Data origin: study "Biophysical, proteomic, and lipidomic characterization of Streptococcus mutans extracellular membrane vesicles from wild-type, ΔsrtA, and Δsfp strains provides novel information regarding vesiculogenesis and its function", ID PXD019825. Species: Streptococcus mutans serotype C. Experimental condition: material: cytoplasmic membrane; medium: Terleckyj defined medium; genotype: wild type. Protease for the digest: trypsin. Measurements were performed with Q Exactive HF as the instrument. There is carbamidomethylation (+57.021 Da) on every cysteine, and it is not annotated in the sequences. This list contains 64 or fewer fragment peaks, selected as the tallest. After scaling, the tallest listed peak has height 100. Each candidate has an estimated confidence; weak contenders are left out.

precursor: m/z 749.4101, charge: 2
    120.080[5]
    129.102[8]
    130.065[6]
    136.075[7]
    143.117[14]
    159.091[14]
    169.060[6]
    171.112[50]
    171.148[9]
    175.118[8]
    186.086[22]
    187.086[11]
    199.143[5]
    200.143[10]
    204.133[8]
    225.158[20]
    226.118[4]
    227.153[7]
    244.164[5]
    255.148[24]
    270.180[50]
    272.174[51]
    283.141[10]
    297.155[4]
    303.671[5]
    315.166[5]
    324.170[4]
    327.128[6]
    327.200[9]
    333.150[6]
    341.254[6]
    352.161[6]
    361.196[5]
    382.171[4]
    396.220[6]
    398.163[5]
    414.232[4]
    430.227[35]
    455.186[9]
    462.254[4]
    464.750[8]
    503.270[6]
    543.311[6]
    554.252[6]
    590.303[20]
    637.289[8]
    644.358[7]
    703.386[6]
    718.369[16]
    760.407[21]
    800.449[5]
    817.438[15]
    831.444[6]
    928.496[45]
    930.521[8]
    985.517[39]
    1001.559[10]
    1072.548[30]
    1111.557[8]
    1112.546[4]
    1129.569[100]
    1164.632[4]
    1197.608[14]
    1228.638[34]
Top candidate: VAVVGSGPAGLSAAWR 99%
Modified residues: none
Molecular formula: C67H108N20O19
Error: -2.9 ppm
Backbone bonds with an ion: 13 of 15
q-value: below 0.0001
Protein's organism: Streptococcus mutans
Precursor neutral mass: 1496.806 Da
Stretches of unproven order: V1-A2
Fragment ions: {"y1": 175.118, "y2": 361.196, "y4": 503.270, "y5": 590.303, "y6": 703.386, "y7": 760.407, "y8": 831.444, "y9": 928.496, "y9++": 464.750, "y10": 985.517, "y11": 1072.548, "y12": 1129.569, "y13": 1228.638, "b2": 171.112, "b3": 270.180, "y12-H2O": 1111.557, "y12-NH3": 1112.546, "a2": 143.117, "internal VV-CO": 171.148, "internal VV": 199.143, "internal GPA": 226.118, "internal GPAG": 283.141, "internal AVVG": 327.200, "Imm-W": 159.091}
Further peaks fit a co-eluting peptide: GQFYAIVGAQSLDK, 2+, precursor 748.89. Ions: b2 186.086, y4 462.254, y7 718.369, y8 817.438, y9 930.521, y10 1001.559